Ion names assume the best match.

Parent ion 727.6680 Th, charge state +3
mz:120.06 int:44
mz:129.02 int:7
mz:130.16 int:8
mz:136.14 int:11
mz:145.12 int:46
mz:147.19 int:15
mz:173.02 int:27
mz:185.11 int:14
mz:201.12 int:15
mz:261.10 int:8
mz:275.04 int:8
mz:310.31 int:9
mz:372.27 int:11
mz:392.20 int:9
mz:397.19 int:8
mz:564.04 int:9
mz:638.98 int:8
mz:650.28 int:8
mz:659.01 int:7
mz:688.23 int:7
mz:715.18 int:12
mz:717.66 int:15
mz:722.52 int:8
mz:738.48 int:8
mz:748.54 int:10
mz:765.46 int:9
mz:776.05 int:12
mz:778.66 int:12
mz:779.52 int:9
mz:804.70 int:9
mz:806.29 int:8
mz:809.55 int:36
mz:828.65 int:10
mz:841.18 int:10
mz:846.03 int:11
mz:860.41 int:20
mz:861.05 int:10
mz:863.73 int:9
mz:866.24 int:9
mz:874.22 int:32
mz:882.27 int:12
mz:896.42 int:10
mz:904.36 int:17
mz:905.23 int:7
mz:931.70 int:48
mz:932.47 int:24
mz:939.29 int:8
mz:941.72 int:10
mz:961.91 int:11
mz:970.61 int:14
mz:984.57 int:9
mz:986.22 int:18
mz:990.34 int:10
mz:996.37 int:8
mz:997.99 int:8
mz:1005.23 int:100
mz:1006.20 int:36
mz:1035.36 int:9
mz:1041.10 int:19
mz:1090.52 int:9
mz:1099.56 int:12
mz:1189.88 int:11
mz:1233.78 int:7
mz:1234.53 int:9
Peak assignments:
y_1	147.19
y_2	310.31
y_3	397.19
y_7	904.36
y_12²⁺	717.66
y_14²⁺	809.55
y_15²⁺	874.22
y_16²⁺	931.70
b_2	173.02
b_5	564.04
y_1-H2O	129.02
a_2	145.12
y_8 or y_17²⁺	1005.23
imm(F)	120.06
imm(Y)	136.14
y_7 13C	905.23
Best hit: TAFDEAIAELDTLNEESYK with a sodium ion in place of a proton (+21.982 Da) (unlocalised) (prob. 90%)
Protein: 14-3-3 protein beta/alpha (YWHAB, P31946); Residues: 196-214; Organism: Homo sapiens; Measured neutral mass: 2179.982 Da

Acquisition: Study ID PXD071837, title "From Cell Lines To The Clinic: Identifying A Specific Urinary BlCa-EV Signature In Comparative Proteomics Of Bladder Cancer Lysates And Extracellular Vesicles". Sample source (organism): Homo sapiens. Proteolytic enzyme: trypsin. Recorded with HCD fragmentation (instrument: Orbitrap Eclipse). Expect fragment mass errors of up to 0.5 m/z.